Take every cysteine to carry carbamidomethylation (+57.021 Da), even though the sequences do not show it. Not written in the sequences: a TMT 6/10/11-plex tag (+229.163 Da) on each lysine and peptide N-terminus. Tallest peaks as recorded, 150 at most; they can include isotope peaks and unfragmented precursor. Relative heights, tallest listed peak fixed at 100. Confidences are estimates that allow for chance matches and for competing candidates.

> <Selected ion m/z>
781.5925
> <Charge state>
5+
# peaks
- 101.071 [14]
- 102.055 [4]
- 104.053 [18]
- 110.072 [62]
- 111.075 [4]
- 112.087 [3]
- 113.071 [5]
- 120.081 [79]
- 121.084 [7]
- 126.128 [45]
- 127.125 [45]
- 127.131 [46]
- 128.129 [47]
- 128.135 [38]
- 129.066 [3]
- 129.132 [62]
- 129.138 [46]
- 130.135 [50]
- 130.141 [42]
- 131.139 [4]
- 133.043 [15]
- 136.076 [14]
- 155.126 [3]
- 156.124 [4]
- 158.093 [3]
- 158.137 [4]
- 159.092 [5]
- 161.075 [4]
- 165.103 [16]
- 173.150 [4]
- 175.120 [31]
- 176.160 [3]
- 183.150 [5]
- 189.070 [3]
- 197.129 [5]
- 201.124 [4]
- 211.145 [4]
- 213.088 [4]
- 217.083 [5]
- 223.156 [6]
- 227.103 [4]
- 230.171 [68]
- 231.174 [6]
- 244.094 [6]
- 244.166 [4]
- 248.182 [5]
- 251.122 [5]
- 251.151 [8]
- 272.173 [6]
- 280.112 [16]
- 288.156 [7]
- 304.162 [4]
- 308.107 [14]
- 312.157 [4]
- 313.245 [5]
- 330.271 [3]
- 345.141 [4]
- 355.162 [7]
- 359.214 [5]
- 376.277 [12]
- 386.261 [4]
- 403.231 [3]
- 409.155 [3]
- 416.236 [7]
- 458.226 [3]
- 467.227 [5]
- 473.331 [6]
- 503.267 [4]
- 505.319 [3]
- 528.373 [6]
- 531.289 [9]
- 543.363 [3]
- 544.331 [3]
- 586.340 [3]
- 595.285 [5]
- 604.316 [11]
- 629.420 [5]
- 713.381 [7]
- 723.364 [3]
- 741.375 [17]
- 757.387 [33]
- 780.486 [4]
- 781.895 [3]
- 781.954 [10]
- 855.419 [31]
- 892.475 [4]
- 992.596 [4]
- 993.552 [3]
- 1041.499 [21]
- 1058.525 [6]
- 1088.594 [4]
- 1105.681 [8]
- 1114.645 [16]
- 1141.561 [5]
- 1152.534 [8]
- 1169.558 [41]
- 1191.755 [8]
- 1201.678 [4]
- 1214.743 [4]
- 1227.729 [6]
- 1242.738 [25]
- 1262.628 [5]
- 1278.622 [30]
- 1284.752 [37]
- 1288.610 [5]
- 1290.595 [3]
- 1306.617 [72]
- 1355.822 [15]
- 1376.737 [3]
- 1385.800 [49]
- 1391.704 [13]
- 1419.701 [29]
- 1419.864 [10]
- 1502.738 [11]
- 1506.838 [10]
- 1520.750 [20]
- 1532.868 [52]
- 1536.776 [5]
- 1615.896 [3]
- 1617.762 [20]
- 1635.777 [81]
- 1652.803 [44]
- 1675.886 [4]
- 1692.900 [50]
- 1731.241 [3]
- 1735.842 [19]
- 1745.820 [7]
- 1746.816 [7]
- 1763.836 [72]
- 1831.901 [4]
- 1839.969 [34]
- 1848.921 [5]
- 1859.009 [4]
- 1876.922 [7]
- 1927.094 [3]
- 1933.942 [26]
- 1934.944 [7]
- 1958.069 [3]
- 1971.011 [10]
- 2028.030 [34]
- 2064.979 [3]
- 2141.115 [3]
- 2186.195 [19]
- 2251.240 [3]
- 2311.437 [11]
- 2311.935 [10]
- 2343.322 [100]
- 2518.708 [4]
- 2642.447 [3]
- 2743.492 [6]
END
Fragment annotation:
imm Q 101.071
imm E 102.055
imm M 104.053
imm H 110.072
imm H 13C 111.075
imm R-NH3 112.087
imm F 120.081
imm F 13C 121.084
reporter ion 126.128
reporter ion 127.125
reporter ion 127.131
reporter ion 128.129
reporter ion 128.135
reporter ion 129.132
reporter ion 129.138
reporter ion 130.135
reporter ion 130.141
reporter ion 131.139
imm C(cam) 133.043
y1-NH3 158.093
imm W 159.092
GM-CO internal 161.075
y1 175.120
GM internal 189.070
TD internal 217.083
HI-CO internal 223.156
PE internal 227.103
intact tag 230.171
intact tag 13C 231.174
DQ internal 244.094
HI internal 251.151
FC-CO internal 280.112
y2 304.162
FC internal 308.107
TDQ internal 345.141
PEQ internal 355.162
b1 359.214
y3 403.231
CFT internal 409.155
b2 416.236
ITDQ internal 458.226
HITD internal 467.227
b3 503.267
GLK internal 528.373
y4 531.289
b4 604.316
TGLK internal 629.420
a5 713.381
b5-H2O 723.364
b5 741.375
y6 757.387
b6 855.419
b7 1041.499
y7 1114.645
a8 1141.561
b8-NH3 1152.534
b8 1169.558
y8 1227.729
a9 1278.622
y9 1284.752
b9-H2O 1288.610
b9 1306.617
y10 1385.800
a10 1391.704
b10 1419.701
b11-H2O 1502.738
b11 1520.750
y11 1532.868
b12-H2O 1617.762
b12 1635.777
y12-NH3 1675.886
y12 1692.900
y27-H2O++ 1735.842
b13-H2O 1745.820
b13-H2O 13C 1746.816
b13 1763.836
y13 1839.969
a14 1848.921
b14 1876.922
b15 1933.942
b15 13C 1934.944
y14 1971.011
y15 2028.030
b16 2064.979
y16 2141.115
Interpretation: EGSTHNWQHITDQIGMFCFTGLKPEQVER
Reliability: high, 99%
Modified residues: only the fixed ones
Calculated monoisotopic mass: 3902.9238 Da
Precursor error: +0.6 ppm
Intensity explained: 78%
Cleavages seen: 27 of 28
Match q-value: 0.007
Precursor neutral mass: 3902.926 Da

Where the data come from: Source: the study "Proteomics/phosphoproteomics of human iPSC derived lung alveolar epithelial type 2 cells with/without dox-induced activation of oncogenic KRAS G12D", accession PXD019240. Species sampled: Homo sapiens. The sample: strain: iPSC line with NKX2-1 GFP and SFTPC tdTomato reporters; material: iPSC-derived alveolar epithelial type 2 cells; genotype: doxycycline-inducible KRAS G12D in AAVS1; extract: whole proteome; tmt mix: doxycycline vs vehicle. The digesting enzyme was trypsin. Instrument: Q Exactive HF-X. Note that fragments of known charge are reported as if singly charged.